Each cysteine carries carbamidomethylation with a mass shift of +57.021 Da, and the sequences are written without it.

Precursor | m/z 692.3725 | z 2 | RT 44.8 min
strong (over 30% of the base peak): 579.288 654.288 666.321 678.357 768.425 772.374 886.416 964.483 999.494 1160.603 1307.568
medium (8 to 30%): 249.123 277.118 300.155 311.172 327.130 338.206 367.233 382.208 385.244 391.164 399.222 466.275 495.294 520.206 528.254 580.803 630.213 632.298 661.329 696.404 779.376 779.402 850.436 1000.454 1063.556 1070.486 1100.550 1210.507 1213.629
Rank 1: GLLTLNPFHSER
ID confidence: 99%
Modified residues: none
Theoretical neutral mass: 1382.7306 Da
Mass error: -0.1 ppm
Cleavages seen: 6 of 11
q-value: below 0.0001
Order not fixed by the main ion series: G1-L2, P7-F8, H9-R12
Labelled peaks:
  772.37 y6
  886.42 y7
  999.49 y8
  1100.55 y9
  385.24 b4
  528.25 y4
  367.23 b4-H2O
  1063.56 b10-NH3
  1213.63 y10

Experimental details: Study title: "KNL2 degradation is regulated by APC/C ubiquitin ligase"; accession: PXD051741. The sample material stems from Arabidopsis thaliana. Conditions of this sample: extract: IgG bead affinity purification, in-gel tryptic digest. Digest: trypsin. The instrument was maXis.